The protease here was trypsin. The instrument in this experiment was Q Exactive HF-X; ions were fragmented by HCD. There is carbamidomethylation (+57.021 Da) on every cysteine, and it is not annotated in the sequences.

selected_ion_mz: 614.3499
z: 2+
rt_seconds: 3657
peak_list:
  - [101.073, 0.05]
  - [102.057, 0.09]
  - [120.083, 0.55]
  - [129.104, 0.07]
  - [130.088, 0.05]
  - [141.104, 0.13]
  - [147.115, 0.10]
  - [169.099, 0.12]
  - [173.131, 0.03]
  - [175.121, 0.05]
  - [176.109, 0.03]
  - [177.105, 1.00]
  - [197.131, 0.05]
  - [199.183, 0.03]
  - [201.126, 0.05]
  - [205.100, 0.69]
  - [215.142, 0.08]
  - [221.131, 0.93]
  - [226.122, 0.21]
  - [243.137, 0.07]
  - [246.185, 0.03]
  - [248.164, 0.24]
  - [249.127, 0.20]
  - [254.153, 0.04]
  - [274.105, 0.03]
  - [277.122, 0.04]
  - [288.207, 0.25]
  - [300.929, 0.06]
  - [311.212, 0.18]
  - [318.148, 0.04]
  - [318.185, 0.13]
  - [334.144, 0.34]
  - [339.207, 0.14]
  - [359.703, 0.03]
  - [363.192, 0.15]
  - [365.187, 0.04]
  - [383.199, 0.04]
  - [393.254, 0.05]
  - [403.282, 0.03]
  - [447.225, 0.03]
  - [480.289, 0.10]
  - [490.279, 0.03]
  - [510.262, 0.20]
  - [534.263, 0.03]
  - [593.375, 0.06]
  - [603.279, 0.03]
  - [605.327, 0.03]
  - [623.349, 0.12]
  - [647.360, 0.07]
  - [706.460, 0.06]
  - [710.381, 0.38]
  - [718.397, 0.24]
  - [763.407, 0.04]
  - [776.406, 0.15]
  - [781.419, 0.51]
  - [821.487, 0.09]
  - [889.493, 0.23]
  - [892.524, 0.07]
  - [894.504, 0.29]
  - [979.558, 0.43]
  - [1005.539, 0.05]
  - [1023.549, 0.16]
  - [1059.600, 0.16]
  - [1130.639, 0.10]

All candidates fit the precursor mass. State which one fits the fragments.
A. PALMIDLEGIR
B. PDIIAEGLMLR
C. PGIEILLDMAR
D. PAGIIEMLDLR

D. b and y ions that find a matching peak: 5 for A, 5 for B, 4 for C and 10 for D.

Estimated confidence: near certain
Ions assigned: immonium E = 102.057 | a2 = 141.104 | b2 = 169.099 | y1 = 175.121 | b3 = 226.122 | y2 = 288.207 | a4 = 311.212 | b4 = 339.207 | y5 = 647.360 | y6 = 776.406 | y7 = 889.493 | y9 = 1059.600 | y10 = 1130.639